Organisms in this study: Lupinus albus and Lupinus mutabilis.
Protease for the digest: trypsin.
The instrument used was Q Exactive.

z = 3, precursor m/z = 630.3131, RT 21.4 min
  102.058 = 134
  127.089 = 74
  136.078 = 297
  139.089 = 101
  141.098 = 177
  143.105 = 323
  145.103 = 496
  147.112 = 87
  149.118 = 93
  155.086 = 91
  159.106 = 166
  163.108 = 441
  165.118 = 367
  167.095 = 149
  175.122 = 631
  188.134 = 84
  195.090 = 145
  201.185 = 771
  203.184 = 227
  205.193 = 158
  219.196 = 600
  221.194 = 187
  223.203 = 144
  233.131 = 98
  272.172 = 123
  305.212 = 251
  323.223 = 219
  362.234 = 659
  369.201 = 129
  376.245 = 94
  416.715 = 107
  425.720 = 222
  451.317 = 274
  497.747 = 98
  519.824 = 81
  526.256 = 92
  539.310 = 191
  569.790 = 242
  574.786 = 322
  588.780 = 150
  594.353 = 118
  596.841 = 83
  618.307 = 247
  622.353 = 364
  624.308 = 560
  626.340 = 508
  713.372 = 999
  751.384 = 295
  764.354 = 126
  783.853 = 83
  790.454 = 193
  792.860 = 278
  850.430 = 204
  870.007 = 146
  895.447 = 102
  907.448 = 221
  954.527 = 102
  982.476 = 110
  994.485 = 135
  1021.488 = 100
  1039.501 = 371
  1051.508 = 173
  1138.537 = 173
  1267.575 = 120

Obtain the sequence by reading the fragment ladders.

Precursor neutral mass is 1887.917 Da (m/z 630.3131, charge state 3+).

y series, C-terminal residue first, counted from water plus a proton (19.018):
y1 175.122: +156.104 = R
y3 369.201: +194.079 = a gap (could be G + H, in either order)
y5 539.310: +170.109 = a gap (could be A + V, or G + L/I, in either order)
y6 626.340: +87.030 = S
y7 713.372: +87.032 = S
y8 850.430: +137.058 = H
y9 907.448: +57.018 = G
y10 994.485: +87.037 = S
y11 1051.508: +57.023 = G
y12 1138.537: +87.029 = S
y13 1267.575: +129.038 = E
Last y ion to MH+: 621.35 = a gap, left open

b ions in order from the N-terminus, measured from a proton (1.007):
b1 362.234: +361.227 = G with the terminal +304.21
b3 622.353: +260.119 = a gap (could be L/I + M(+15.99), or P + Y, in either order)
b(n) 895.447: +273.094 = a gap (could be S + W, in either order)
b(n) 982.476: +87.029 = S
b(n) 1039.501: +57.025 = G

These steps get as far as [+304.2054]-G<gap 260.119>ESGSGHSS<gap 170.109><gap 194.079>R, leaving the gaps open.

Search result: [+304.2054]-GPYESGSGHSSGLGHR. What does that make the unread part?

260.119: PY, 260.116 by calculation
170.109: GL, 170.106 by calculation
194.079: GH, 194.080 by calculation
The whole peptide comes to 1887.913 Da, against 1887.917 measured.

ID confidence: very strong, 99%
Interpreted peaks:
| m/z | ion |
|---|---|
| 175.122 | y1 |
| 369.201 | y3 |
| 539.310 | y5 |
| 626.340 | y6 |
| 713.372 | y7 |
| 850.430 | y8 |
| 425.720 | y8++ |
| 907.448 | y9 |
| 994.485 | y10 |
| 497.747 | y10++ |
| 1051.508 | y11 |
| 526.256 | y11++ |
| 1138.537 | y12 |
| 1267.575 | y13 |
| 764.354 | y15++ |
| 362.234 | b1 |
| 622.353 | b3 |
| 895.447 | b6 |
| 982.476 | b7 |
| 1039.501 | b8 |
| 588.780 | b9++ |
| 233.131 | y4-NH3++ |
| 416.715 | y8-H2O++ |
| 1021.488 | b8-H2O |
| 594.353 | a3 |
| 624.308 | prec-H2O+++ |
| 195.090 | int(GH) |
| 136.078 | immonium Y |
| 305.212 | whole tag |